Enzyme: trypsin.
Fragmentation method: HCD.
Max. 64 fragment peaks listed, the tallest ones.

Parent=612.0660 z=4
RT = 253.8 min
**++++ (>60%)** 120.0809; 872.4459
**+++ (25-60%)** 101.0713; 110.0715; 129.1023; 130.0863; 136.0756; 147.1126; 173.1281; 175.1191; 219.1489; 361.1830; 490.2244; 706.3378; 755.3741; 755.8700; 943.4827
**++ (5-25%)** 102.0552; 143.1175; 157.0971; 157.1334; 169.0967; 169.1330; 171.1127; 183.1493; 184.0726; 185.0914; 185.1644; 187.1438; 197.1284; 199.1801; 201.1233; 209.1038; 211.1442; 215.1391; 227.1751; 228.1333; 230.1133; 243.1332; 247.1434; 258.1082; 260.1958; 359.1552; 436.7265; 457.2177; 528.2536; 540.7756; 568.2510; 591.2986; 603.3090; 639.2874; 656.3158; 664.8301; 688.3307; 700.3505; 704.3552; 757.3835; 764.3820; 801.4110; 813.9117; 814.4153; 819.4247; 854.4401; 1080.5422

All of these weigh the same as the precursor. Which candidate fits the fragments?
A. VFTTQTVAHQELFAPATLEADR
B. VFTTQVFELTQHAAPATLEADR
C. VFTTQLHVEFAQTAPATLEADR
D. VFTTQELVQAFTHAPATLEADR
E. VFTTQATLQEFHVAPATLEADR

Answer: D (VFTTQELVQAFTHAPATLEADR).

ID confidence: very strong
Peaks accounted for:
Q immonium	101.0713
E immonium	102.0552
H immonium	110.0715
F immonium	120.0809
int. AP	169.0967
y1	175.1191
int. TL-CO	187.1438
int. TL-H2O	197.1284
int. HA	209.1038
int. TL	215.1391
a2	219.1489
int. VQ	228.1333
int. TQ	230.1133
int. EL	243.1332
b2	247.1434
int. QE	258.1082
int. TQE	359.1552
y3	361.1830
y8²⁺	436.7265
int. AFTH	457.2177
y4	490.2244
y10²⁺	540.7756
y11²⁺	591.2986
y5	603.3090
y12-NH3²⁺	656.3158
y12²⁺	664.8301
b6-H2O	688.3307
y13²⁺	700.3505
y6	704.3552
b6	706.3378
y14-H2O²⁺	755.3741
y14-NH3²⁺	755.8700
y7-H2O	757.3835
y14²⁺	764.3820
b7-H2O	801.4110
y15²⁺	813.9117
y15²⁺ 13C	814.4153
b7	819.4247
y8-H2O	854.4401
y8	872.4459
y9	943.4827
y10	1080.5422